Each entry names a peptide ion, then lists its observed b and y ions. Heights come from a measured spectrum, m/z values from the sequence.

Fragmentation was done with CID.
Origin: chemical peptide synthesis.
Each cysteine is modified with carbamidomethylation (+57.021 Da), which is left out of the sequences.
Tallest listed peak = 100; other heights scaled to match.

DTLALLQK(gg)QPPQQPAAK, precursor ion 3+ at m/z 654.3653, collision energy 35
m_z=217.082, ab=1, assignment=b(2); m_z=330.166, ab=5, assignment=b(3); m_z=370.208, ab=6, assignment=y(7)^2; m_z=386.240, ab=6, assignment=y(4); m_z=401.203, ab=11, assignment=b(4)
m_z=418.735, ab=100, assignment=y(8)^2; m_z=482.764, ab=7, assignment=y(9)^2; m_z=499.287, ab=14, assignment=b(8)^2; m_z=514.298, ab=17, assignment=y(5); m_z=563.317, ab=45, assignment=b(9)^2
m_z=603.833, ab=14, assignment=y(10)^2; m_z=611.843, ab=12, assignment=b(10)^2; m_z=627.371, ab=15, assignment=b(6); m_z=642.357, ab=3, assignment=y(6); m_z=660.370, ab=2, assignment=b(11)^2
m_z=667.862, ab=8, assignment=y(11)^2; m_z=724.404, ab=29, assignment=y(12)^2; m_z=739.410, ab=13, assignment=y(7); m_z=755.430, ab=7, assignment=b(7); m_z=780.946, ab=35, assignment=y(13)^2
m_z=788.428, ab=4, assignment=b(13)^2; m_z=816.465, ab=22, assignment=y(14)^2; m_z=836.462, ab=62, assignment=y(8); m_z=836.954, ab=27, assignment=b(14)^2; m_z=873.007, ab=7, assignment=y(15)^2
m_z=907.992, ab=1, assignment=b(16)^2; m_z=964.521, ab=2, assignment=y(9); m_z=997.568, ab=6, assignment=b(8); m_z=1125.626, ab=27, assignment=b(9)

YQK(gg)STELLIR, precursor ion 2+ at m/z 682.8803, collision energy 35
m_z=288.203, ab=20, assignment=y(2); m_z=292.129, ab=29, assignment=b(2); m_z=401.287, ab=21, assignment=y(3); m_z=514.371, ab=21, assignment=y(4); m_z=534.267, ab=73, assignment=b(3)
m_z=537.319, ab=64, assignment=y(8)^2; m_z=539.282, ab=1, assignment=b(8)^2; m_z=595.824, ab=1, assignment=b(9)^2; m_z=601.349, ab=12, assignment=y(9)^2; m_z=621.299, ab=11, assignment=b(4)
m_z=643.414, ab=19, assignment=y(5); m_z=722.347, ab=4, assignment=b(5); m_z=744.461, ab=29, assignment=y(6); m_z=831.493, ab=100, assignment=y(7); m_z=851.389, ab=11, assignment=b(6)
m_z=964.473, ab=11, assignment=b(7); m_z=1073.631, ab=89, assignment=y(8); m_z=1077.557, ab=15, assignment=b(8); m_z=1190.642, ab=18, assignment=b(9)

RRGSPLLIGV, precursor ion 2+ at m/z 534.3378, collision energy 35
m_z=175.108, ab=3, assignment=y(2); m_z=277.662, ab=2, assignment=b(5)^2; m_z=288.192, ab=4, assignment=y(3); m_z=313.210, ab=7, assignment=b(2); m_z=334.204, ab=24, assignment=b(6)^2
m_z=370.231, ab=3, assignment=b(3); m_z=390.746, ab=100, assignment=b(7)^2; m_z=401.276, ab=2, assignment=y(4); m_z=447.288, ab=80, assignment=b(8)^2; m_z=457.263, ab=2, assignment=b(4)
m_z=475.798, ab=43, assignment=b(9)^2; m_z=554.316, ab=1, assignment=b(5); m_z=611.413, ab=5, assignment=y(6); m_z=667.400, ab=9, assignment=b(6); m_z=780.484, ab=20, assignment=b(7)
m_z=893.568, ab=2, assignment=b(8); m_z=911.567, ab=1, assignment=y(9); m_z=950.589, ab=1, assignment=b(9)

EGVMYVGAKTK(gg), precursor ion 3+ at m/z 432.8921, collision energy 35
m_z=245.653, ab=2, assignment=y(3)^2; m_z=281.171, ab=5, assignment=y(4)^2; m_z=309.682, ab=50, assignment=y(5)^2; m_z=359.216, ab=66, assignment=y(6)^2; m_z=440.748, ab=100, assignment=y(7)^2
m_z=490.298, ab=6, assignment=y(3); m_z=506.268, ab=47, assignment=y(8)^2; m_z=555.802, ab=4, assignment=y(9)^2; m_z=561.336, ab=3, assignment=y(4); m_z=580.244, ab=4, assignment=b(5)
m_z=618.357, ab=30, assignment=y(5); m_z=679.312, ab=2, assignment=b(6); m_z=717.425, ab=1, assignment=y(6)

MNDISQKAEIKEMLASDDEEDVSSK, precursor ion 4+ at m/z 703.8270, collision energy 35
m_z=234.145, ab=4, assignment=y(2); m_z=246.091, ab=3, assignment=b(2); m_z=268.140, ab=2, assignment=y(5)^2; m_z=321.177, ab=27, assignment=y(3); m_z=332.661, ab=2, assignment=y(6)^2
m_z=361.118, ab=6, assignment=b(3); m_z=397.182, ab=3, assignment=y(7)^2; m_z=420.245, ab=14, assignment=y(4); m_z=444.716, ab=4, assignment=b(8)^2; m_z=454.696, ab=11, assignment=y(8)^2
m_z=474.202, ab=5, assignment=b(4); m_z=506.915, ab=2, assignment=b(13)^3; m_z=509.237, ab=5, assignment=b(9)^2; m_z=512.209, ab=10, assignment=y(9)^2; m_z=535.272, ab=42, assignment=y(5)
m_z=544.609, ab=8, assignment=b(14)^3; m_z=555.725, ab=20, assignment=y(10)^2; m_z=561.234, ab=2, assignment=b(5); m_z=565.779, ab=6, assignment=b(10)^2; m_z=568.288, ab=26, assignment=b(15)^3
m_z=591.244, ab=20, assignment=y(11)^2; m_z=597.299, ab=30, assignment=b(16)^3; m_z=599.280, ab=3, assignment=y(16)^3; m_z=629.827, ab=30, assignment=b(11)^2; m_z=635.641, ab=44, assignment=b(17)^3
m_z=642.295, ab=7, assignment=y(17)^3; m_z=647.786, ab=10, assignment=y(12)^2; m_z=664.315, ab=74, assignment=y(6); m_z=665.974, ab=8, assignment=y(18)^3; m_z=673.984, ab=58, assignment=b(18)^3
m_z=689.292, ab=5, assignment=b(6); m_z=694.348, ab=33, assignment=b(12)^2; m_z=716.998, ab=14, assignment=b(19)^3; m_z=751.358, ab=5, assignment=y(20)^3; m_z=759.868, ab=38, assignment=b(13)^2
m_z=777.827, ab=4, assignment=y(14)^2; m_z=780.369, ab=7, assignment=y(21)^3; m_z=793.357, ab=41, assignment=y(7); m_z=798.354, ab=23, assignment=b(21)^3; m_z=816.410, ab=60, assignment=b(14)^2
m_z=817.387, ab=21, assignment=b(7); m_z=818.063, ab=11, assignment=y(22)^3; m_z=831.377, ab=35, assignment=b(22)^3; m_z=841.875, ab=2, assignment=y(15)^2; m_z=851.929, ab=100, assignment=b(15)^2
m_z=856.406, ab=19, assignment=y(23)^3; m_z=860.388, ab=18, assignment=b(23)^3; m_z=888.424, ab=21, assignment=b(8); m_z=889.398, ab=8, assignment=b(24)^3; m_z=894.420, ab=28, assignment=y(24)^3
m_z=895.445, ab=46, assignment=b(16)^2; m_z=898.417, ab=4, assignment=y(16)^2; m_z=908.384, ab=37, assignment=y(8); m_z=952.958, ab=45, assignment=b(17)^2; m_z=962.938, ab=3, assignment=y(17)^2
m_z=998.457, ab=2, assignment=y(18)^2; m_z=1010.472, ab=36, assignment=b(18)^2; m_z=1017.467, ab=5, assignment=b(9); m_z=1023.411, ab=15, assignment=y(9); m_z=1074.993, ab=10, assignment=b(19)^2
m_z=1110.443, ab=13, assignment=y(10); m_z=1130.551, ab=13, assignment=b(10); m_z=1181.480, ab=4, assignment=y(11); m_z=1197.028, ab=26, assignment=b(21)^2

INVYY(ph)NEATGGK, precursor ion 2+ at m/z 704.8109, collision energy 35
m_z=228.134, ab=23, assignment=b(2); m_z=261.156, ab=5, assignment=y(3); m_z=327.203, ab=20, assignment=b(3); m_z=362.203, ab=10, assignment=y(4); m_z=433.241, ab=6, assignment=y(5)
m_z=490.266, ab=5, assignment=b(4); m_z=541.713, ab=5, assignment=y(9)^2; m_z=562.283, ab=4, assignment=y(6); m_z=591.247, ab=55, assignment=y(10)^2; m_z=648.269, ab=20, assignment=y(11)^2
m_z=676.326, ab=19, assignment=y(7); m_z=733.296, ab=7, assignment=b(5); m_z=847.339, ab=2, assignment=b(6); m_z=919.356, ab=55, assignment=y(8); m_z=976.381, ab=5, assignment=b(7)
m_z=1047.418, ab=4, assignment=b(8); m_z=1082.419, ab=100, assignment=y(9); m_z=1148.466, ab=4, assignment=b(9); m_z=1181.487, ab=57, assignment=y(10); m_z=1205.487, ab=1, assignment=b(10)
m_z=1262.509, ab=2, assignment=b(11); m_z=1295.530, ab=2, assignment=y(11)

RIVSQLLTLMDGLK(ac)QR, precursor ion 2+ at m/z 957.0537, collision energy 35
m_z=456.293, ab=2, assignment=b(4); m_z=473.283, ab=1, assignment=y(3); m_z=512.829, ab=1, assignment=b(9)^2; m_z=584.352, ab=4, assignment=b(5); m_z=608.840, ab=3, assignment=y(10)^2
m_z=643.389, ab=87, assignment=y(5); m_z=697.436, ab=6, assignment=b(6); m_z=758.416, ab=4, assignment=y(6); m_z=772.927, ab=2, assignment=y(13)^2; m_z=810.520, ab=9, assignment=b(7)
m_z=822.461, ab=2, assignment=y(14)^2; m_z=869.998, ab=3, assignment=b(15)^2; m_z=879.003, ab=3, assignment=y(15)^2; m_z=889.456, ab=5, assignment=y(7); m_z=911.567, ab=5, assignment=b(8)
m_z=1002.540, ab=3, assignment=y(8); m_z=1024.651, ab=5, assignment=b(9); m_z=1103.588, ab=3, assignment=y(9); m_z=1155.692, ab=6, assignment=b(10); m_z=1216.672, ab=4, assignment=y(10)
m_z=1270.719, ab=100, assignment=b(11); m_z=1327.740, ab=2, assignment=b(12); m_z=1329.756, ab=2, assignment=y(11); m_z=1440.824, ab=8, assignment=b(13); m_z=1457.814, ab=3, assignment=y(12)
m_z=1610.930, ab=3, assignment=b(14); m_z=1643.915, ab=1, assignment=y(14); m_z=1738.988, ab=5, assignment=b(15); m_z=1756.999, ab=4, assignment=y(15)

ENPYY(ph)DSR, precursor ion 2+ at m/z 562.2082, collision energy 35
m_z=175.119, ab=1, assignment=y(1); m_z=244.093, ab=5, assignment=b(2); m_z=262.151, ab=10, assignment=y(2); m_z=377.178, ab=11, assignment=y(3); m_z=440.665, ab=100, assignment=y(6)^2
m_z=504.209, ab=3, assignment=b(4); m_z=620.208, ab=11, assignment=y(4); m_z=747.239, ab=2, assignment=b(5); m_z=783.271, ab=3, assignment=y(5); m_z=862.266, ab=4, assignment=b(6)
m_z=880.324, ab=23, assignment=y(6); m_z=949.298, ab=1, assignment=b(7)

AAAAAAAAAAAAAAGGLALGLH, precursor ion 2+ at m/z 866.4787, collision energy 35
m_z=269.161, ab=2, assignment=y(2); m_z=326.182, ab=22, assignment=y(3); m_z=427.230, ab=2, assignment=b(6); m_z=439.266, ab=22, assignment=y(4); m_z=498.267, ab=3, assignment=b(7)
m_z=510.303, ab=31, assignment=y(5); m_z=511.293, ab=5, assignment=y(12)^2; m_z=569.304, ab=7, assignment=b(8); m_z=582.330, ab=2, assignment=y(14)^2; m_z=623.388, ab=17, assignment=y(6)
m_z=640.341, ab=16, assignment=b(9); m_z=653.367, ab=1, assignment=y(16)^2; m_z=680.409, ab=76, assignment=y(7); m_z=711.378, ab=25, assignment=b(10); m_z=724.404, ab=3, assignment=y(18)^2
m_z=737.430, ab=100, assignment=y(8); m_z=759.923, ab=2, assignment=y(19)^2; m_z=782.416, ab=41, assignment=b(11); m_z=795.442, ab=2, assignment=y(20)^2; m_z=808.468, ab=57, assignment=y(9)
m_z=830.960, ab=5, assignment=y(21)^2; m_z=853.453, ab=37, assignment=b(12); m_z=879.505, ab=36, assignment=y(10); m_z=924.490, ab=66, assignment=b(13); m_z=950.542, ab=32, assignment=y(11)
m_z=995.527, ab=85, assignment=b(14); m_z=1021.579, ab=21, assignment=y(12); m_z=1052.548, ab=55, assignment=b(15); m_z=1092.616, ab=12, assignment=y(13); m_z=1109.570, ab=19, assignment=b(16)
m_z=1163.653, ab=7, assignment=y(14); m_z=1222.654, ab=34, assignment=b(17); m_z=1234.690, ab=2, assignment=y(15); m_z=1293.691, ab=34, assignment=b(18); m_z=1305.727, ab=1, assignment=y(16)
m_z=1406.775, ab=35, assignment=b(19); m_z=1463.797, ab=5, assignment=b(20); m_z=1576.881, ab=8, assignment=b(21)

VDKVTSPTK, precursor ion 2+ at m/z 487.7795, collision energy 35
m_z=147.113, ab=3, assignment=y(1); m_z=215.103, ab=9, assignment=b(2); m_z=216.626, ab=2, assignment=y(4)^2; m_z=248.160, ab=2, assignment=y(2); m_z=267.150, ab=1, assignment=y(5)^2
m_z=272.160, ab=3, assignment=b(5)^2; m_z=315.676, ab=2, assignment=b(6)^2; m_z=316.684, ab=1, assignment=y(6)^2; m_z=343.198, ab=17, assignment=b(3); m_z=345.213, ab=11, assignment=y(3)
m_z=364.203, ab=4, assignment=b(7)^2; m_z=380.732, ab=100, assignment=y(7)^2; m_z=414.727, ab=6, assignment=b(8)^2; m_z=432.245, ab=24, assignment=y(4); m_z=438.245, ab=74, assignment=y(8)^2
m_z=442.266, ab=35, assignment=b(4); m_z=533.293, ab=75, assignment=y(5); m_z=543.314, ab=10, assignment=b(5); m_z=630.346, ab=6, assignment=b(6); m_z=632.361, ab=72, assignment=y(6)
m_z=727.398, ab=1, assignment=b(7); m_z=760.456, ab=23, assignment=y(7); m_z=828.446, ab=9, assignment=b(8); m_z=875.483, ab=8, assignment=y(8)